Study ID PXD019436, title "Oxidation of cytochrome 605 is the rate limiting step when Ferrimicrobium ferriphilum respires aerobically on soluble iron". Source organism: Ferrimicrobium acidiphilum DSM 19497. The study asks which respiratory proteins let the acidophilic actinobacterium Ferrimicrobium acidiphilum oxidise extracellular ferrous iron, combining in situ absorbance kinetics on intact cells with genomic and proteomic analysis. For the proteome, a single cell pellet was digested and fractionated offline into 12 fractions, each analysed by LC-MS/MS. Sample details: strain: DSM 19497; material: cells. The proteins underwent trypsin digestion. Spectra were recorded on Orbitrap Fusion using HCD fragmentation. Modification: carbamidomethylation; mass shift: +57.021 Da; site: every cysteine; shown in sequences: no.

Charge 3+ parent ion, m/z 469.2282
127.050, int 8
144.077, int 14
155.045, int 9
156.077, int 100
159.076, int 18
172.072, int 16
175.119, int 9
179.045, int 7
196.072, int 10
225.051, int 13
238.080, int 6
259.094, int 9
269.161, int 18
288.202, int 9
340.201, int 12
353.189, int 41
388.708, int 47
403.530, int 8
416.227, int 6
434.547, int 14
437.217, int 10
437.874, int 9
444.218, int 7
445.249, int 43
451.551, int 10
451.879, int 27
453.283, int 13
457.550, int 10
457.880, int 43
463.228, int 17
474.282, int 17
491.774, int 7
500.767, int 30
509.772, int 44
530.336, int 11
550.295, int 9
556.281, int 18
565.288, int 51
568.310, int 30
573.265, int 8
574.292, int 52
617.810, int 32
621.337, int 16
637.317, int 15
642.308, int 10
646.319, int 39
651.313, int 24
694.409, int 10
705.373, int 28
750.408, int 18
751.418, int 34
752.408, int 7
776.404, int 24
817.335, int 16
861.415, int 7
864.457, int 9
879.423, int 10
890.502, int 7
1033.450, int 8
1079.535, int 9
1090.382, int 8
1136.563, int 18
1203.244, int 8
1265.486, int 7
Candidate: NGSEELAHDLALH 0.99
Formula: C59H92N18O22
Share of listed intensity explained: 58%
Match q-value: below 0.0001
Protein's organism: Ferrimicrobium acidiphilum
Specificity: one end was not made by the enzyme
Peak assignments: y1 (156.08), y2 (269.16), y3 (340.20), y4 (453.28), y5 (568.31), y6 (705.37), y6^2 (353.19), y7 (776.40), y7^2 (388.71), y8^2 (445.25), y9^2 (509.77), y10^2 (574.29), y11^2 (617.81), y12^2 (646.32), b2 (172.07), y5-H2O (550.30), y9-H2O^2 (500.77), y10-H2O^2 (565.29), y12-H2O^2 (637.32), b2-NH3 (155.05), a2 (144.08), prec-H2O^3 (463.23), int EE (259.09), int LAHD (437.22)